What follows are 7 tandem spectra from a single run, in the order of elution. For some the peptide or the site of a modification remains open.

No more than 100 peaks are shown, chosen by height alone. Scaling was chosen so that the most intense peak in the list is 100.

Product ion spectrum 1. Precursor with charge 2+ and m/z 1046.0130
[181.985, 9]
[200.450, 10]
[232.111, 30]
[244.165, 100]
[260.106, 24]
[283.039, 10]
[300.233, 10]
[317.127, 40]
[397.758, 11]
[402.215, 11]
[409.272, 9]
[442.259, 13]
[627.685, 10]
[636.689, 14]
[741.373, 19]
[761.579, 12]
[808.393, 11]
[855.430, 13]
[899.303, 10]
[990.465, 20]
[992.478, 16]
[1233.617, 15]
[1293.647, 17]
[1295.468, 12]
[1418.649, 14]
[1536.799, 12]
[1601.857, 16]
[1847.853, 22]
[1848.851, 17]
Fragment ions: {"232.111": "a2", "244.165": "y2", "260.106": "b2", "317.127": "b3", "741.373": "y7", "992.478": "y9", "1233.617": "y12", "1847.853": "b18", "1848.851": "b18 M+1"}
Candidate: C(cam)VGIAEIDGAIHNPDGIDPK
How sure: 0.90
Monoisotopic mass: 2090.0103 Da
Backbone bonds with an ion: 6 of 19
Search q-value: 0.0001

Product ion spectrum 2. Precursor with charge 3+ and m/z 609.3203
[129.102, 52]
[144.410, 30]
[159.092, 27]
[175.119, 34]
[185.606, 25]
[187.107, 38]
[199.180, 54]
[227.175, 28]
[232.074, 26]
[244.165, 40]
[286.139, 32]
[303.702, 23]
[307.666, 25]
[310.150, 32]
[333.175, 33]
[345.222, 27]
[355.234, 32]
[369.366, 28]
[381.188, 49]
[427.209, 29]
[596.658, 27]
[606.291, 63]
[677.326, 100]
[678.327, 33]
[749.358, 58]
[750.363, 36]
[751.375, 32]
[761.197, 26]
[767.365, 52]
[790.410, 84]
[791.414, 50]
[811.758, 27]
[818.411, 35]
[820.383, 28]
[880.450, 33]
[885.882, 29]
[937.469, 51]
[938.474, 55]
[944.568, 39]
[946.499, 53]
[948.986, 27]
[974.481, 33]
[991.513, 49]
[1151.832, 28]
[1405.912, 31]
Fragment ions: {"129.102": "y1-H2O", "310.150": "b3", "333.175": "y3", "381.188": "b4", "606.291": "y5", "677.326": "y6", "678.327": "y6 M+1", "749.358": "b8-H2O", "750.363": "b8-H2O M+1", "767.365": "b8", "790.410": "y7", "791.414": "y7 M+1", "880.450": "b9", "937.469": "b10", "938.474": "b10 M+1", "946.499": "y9"}
Candidate: TAHALESGLGVIAC(cam)IGEK
How sure: 0.99
Monoisotopic mass: 1824.9404 Da
Backbone bonds with an ion: 9 of 17
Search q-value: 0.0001

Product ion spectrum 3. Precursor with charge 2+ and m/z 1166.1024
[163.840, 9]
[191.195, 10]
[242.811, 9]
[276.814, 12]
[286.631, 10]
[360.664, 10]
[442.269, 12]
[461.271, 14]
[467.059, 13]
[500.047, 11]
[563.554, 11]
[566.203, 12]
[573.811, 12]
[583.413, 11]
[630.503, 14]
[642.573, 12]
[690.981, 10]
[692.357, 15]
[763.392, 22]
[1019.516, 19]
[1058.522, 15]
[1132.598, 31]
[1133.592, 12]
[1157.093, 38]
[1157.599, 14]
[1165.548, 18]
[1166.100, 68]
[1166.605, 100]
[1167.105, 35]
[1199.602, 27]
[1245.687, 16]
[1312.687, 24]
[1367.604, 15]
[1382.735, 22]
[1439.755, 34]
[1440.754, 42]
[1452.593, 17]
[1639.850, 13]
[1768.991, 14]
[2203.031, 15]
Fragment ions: {"461.271": "y4", "692.357": "y7", "763.392": "y8", "1019.516": "y10", "1132.598": "y11", "1133.592": "y11 M+1", "1157.093": "prec-H2O^2+", "1157.599": "prec-H2O^2+ M+1", "1166.100": "prec^2+", "1166.605": "prec^2+ M+1", "1167.105": "prec^2+ M+2", "1199.602": "b12", "1245.687": "y12", "1312.687": "b13", "1382.735": "y13", "1439.755": "y14", "1440.754": "b14", "1639.850": "b16"}
Candidate: VAFTGSTEVGHLIQQASGSSNLK
How sure: 0.90
Monoisotopic mass: 2330.1866 Da
Backbone bonds with an ion: 9 of 22
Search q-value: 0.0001

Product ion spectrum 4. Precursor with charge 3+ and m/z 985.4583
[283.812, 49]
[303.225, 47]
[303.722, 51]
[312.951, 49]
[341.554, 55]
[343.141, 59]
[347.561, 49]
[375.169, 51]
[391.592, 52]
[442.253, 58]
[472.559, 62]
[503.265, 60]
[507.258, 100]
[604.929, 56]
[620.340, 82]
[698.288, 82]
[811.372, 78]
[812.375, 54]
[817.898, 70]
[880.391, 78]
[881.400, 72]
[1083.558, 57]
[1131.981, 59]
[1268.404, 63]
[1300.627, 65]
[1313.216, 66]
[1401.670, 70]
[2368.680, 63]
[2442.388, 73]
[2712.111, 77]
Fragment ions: {"375.169": "internal IC(cam)T", "507.258": "y4", "620.340": "y5", "698.288": "b6", "811.372": "b7", "812.375": "b7 M+1", "880.391": "b8-H2O", "881.400": "b8-H2O M+1", "1300.627": "y11", "1401.670": "y12"}
Candidate: HTC(cam)EGILSMANAGPNTNGSQFFIC(cam)TVK
How sure: 0.60

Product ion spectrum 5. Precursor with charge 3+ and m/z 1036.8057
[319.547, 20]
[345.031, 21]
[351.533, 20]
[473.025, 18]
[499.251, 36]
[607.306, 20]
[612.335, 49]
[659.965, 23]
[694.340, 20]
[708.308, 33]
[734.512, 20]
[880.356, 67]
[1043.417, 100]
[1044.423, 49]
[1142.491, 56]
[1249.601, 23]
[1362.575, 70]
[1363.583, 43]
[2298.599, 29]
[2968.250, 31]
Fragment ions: {"499.251": "b6", "612.335": "b7", "708.308": "y6", "880.356": "y8", "1043.417": "y9", "1044.423": "y9 M+1", "1142.491": "y10", "1362.575": "y12", "1363.583": "y12 M+1"}
Candidate: ALADAGIPYSSIEQAC(cam)VGYVYGDSTC(cam)GQR
How sure: 0.90
Monoisotopic mass: 3107.3965 Da
Backbone bonds with an ion: 7 of 28
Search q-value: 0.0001

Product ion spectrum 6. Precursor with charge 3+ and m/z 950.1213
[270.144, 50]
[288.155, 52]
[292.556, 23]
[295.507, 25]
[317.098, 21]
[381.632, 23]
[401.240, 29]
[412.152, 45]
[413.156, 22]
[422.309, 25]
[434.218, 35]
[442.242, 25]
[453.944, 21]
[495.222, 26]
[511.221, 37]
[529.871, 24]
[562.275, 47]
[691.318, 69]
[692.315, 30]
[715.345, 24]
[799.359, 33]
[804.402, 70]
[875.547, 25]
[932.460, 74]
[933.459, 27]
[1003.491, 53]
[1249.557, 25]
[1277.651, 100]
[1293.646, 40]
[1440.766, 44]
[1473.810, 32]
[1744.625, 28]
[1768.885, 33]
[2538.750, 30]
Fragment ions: {"270.144": "b3-H2O", "288.155": "b3", "401.240": "b4", "434.218": "y3", "562.275": "y4", "691.318": "y5", "692.315": "y5 M+1", "804.402": "y6", "932.460": "y7", "933.459": "y7 M+1", "1003.491": "y8", "1249.557": "y10"}
Candidate: SSILLDVKPWDDETDMAQLEQC(cam)VR
How sure: 0.90
Monoisotopic mass: 2847.3419 Da
Backbone bonds with an ion: 9 of 23
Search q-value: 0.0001

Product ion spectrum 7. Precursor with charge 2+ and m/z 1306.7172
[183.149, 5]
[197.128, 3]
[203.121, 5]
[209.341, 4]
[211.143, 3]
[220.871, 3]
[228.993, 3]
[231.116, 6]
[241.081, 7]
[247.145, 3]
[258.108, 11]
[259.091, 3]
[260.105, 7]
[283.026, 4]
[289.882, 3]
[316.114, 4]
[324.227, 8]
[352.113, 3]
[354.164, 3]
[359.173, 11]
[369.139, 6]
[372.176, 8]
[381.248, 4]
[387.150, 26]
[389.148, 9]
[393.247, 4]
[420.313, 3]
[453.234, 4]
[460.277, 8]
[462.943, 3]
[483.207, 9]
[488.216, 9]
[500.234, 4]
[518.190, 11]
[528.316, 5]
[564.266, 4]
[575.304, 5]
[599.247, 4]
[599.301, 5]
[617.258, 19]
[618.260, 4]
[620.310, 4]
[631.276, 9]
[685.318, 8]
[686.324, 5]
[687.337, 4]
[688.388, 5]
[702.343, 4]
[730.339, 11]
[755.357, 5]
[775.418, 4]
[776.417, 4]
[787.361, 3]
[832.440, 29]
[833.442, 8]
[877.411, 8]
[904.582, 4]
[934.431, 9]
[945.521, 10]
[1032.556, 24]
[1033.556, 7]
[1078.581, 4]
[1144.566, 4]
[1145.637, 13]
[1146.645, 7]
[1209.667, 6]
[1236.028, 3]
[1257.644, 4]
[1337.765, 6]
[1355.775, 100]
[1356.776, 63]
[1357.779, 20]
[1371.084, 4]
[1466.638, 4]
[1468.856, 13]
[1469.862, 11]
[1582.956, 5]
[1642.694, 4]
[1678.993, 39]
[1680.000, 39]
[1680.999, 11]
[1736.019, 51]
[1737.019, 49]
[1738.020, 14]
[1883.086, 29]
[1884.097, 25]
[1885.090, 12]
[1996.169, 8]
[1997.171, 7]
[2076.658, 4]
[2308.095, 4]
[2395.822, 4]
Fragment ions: {"183.149": "internal PL-CO", "203.121": "a2", "211.143": "internal PL", "231.116": "b2", "241.081": "internal EE-H2O", "258.108": "internal QE", "259.091": "internal EE", "260.105": "internal MQ", "316.114": "internal DEA", "324.227": "internal PLL", "354.164": "internal EEI-H2O", "359.173": "b3", "369.139": "internal QEE-H2O", "372.176": "internal EEI", "381.248": "internal GPLL", "387.150": "internal QEE", "389.148": "internal MQE", "460.277": "y4", "488.216": "b4", "500.234": "internal QEEI", "518.190": "internal MQEE", "575.304": "y5", "599.247": "b5-H2O", "617.258": "b5", "618.260": "b5 M+1", "688.388": "y6", "702.343": "a6", "730.339": "b6", "775.418": "y7", "832.440": "y8", "833.442": "y8 M+1", "877.411": "b7", "934.431": "b8", "945.521": "y9", "1032.556": "y10", "1033.556": "y10 M+1", "1144.566": "b10", "1145.637": "y11", "1146.645": "y11 M+1", "1257.644": "b11", "1337.765": "y13-H2O", "1355.775": "y13", "1356.776": "y13 M+1", "1357.779": "y13 M+2", "1468.856": "y14", "1469.862": "y14 M+1", "1678.993": "y16", "1680.000": "y16 M+1", "1680.999": "y16 M+2", "1736.019": "y17", "1737.019": "y17 M+1", "1738.020": "y17 M+2", "1883.086": "y18", "1884.097": "y18 M+1", "1885.090": "y18 M+2", "1996.169": "y19", "1997.171": "y19 M+1"}
Candidate: VMQEEIFGPLLPILSIGSLDEAIK
How sure: 0.99
Monoisotopic mass: 2611.4183 Da
Backbone bonds with an ion: 17 of 23
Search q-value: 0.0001

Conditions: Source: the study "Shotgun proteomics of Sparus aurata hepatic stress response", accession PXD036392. Species of origin: Sparus aurata. Conditions of this sample: material: liver; trial: net handling; time: 45 days. Proteolysis: trypsin. Instrument of acquisition: Q Exactive.